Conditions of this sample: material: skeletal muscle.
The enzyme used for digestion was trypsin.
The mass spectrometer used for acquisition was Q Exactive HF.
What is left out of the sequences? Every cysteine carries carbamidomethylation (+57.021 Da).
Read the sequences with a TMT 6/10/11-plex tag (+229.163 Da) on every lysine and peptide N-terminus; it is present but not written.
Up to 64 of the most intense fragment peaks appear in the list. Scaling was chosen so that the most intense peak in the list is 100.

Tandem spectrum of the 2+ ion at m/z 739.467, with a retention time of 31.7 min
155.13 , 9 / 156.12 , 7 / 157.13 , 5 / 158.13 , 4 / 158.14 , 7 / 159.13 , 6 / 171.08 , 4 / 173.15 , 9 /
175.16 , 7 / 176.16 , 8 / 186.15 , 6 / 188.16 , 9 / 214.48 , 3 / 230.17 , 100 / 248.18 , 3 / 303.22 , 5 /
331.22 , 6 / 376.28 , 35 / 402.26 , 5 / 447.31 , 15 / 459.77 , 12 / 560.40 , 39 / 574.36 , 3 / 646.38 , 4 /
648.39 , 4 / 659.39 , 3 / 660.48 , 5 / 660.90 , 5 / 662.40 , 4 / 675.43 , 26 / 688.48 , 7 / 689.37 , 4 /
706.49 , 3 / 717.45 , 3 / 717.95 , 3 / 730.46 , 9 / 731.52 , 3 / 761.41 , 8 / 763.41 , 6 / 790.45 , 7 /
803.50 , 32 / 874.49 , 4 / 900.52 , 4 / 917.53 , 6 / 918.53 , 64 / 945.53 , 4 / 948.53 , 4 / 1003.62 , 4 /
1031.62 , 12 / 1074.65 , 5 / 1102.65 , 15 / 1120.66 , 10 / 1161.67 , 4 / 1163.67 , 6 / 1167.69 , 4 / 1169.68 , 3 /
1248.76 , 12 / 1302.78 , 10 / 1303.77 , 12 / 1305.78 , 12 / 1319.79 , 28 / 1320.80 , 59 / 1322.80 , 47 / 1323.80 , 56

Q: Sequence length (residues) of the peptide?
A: Residue count: 7.

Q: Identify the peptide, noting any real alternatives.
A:
  TKDDLAK, very strong

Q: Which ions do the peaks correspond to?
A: cleaved tag = 230.17 | a1 = 303.22 | b1 = 331.22 | y1 = 376.28 | y2 = 447.31 | b4^2 = 459.77 | y3 = 560.40 | y6^2 = 574.36 | a2 = 660.48 | y4 = 675.43 | b2 = 688.48 | precursor-H2O^2 = 730.46 | y5 = 790.45 | b3 = 803.50 | b4-H2O = 900.52 | b4 = 918.53 | a5 = 1003.62 | b5 = 1031.62 | a6 = 1074.65 | b6 = 1102.65